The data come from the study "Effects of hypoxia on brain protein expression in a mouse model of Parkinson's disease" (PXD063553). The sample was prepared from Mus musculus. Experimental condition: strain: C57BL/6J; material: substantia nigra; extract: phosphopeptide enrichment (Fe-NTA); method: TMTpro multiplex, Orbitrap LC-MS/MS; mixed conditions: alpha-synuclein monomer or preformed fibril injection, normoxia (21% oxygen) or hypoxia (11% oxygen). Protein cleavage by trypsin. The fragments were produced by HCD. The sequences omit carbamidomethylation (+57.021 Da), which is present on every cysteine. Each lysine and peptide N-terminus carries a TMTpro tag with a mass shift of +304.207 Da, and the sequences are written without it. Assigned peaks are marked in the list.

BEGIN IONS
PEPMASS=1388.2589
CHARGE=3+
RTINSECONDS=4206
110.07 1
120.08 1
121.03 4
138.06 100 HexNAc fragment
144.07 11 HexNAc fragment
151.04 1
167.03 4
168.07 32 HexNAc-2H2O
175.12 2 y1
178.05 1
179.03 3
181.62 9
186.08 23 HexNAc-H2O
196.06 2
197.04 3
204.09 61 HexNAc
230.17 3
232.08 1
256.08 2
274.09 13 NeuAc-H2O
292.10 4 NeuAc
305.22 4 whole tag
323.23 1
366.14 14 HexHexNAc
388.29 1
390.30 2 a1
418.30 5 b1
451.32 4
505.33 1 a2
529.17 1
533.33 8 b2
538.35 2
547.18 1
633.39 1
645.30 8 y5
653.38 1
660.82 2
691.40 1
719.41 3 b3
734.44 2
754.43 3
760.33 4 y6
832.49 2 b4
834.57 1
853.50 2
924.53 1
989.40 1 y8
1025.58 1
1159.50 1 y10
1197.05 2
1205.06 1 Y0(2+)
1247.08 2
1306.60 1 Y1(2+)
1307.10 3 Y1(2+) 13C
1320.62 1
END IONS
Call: LDWLGN[Glycan:HexNAc4Hex4NeuAc1]CSGLNDDSYGYR picked at isotope +2
ID confidence: 0.90
Formula: C165[13C]7H263N31[15N]2O83S; Backbone bonds with an ion: 9 of 17; Protein: Sodium/potassium-transporting ATPase subunit beta-1 (Atp1b1, P14094); Location: 153-170; Observed mass: 4161.755 Da (M+2 peak); Residues whose order the peaks leave open: G5-S8, G9-L10, N11-D12, S14-Y17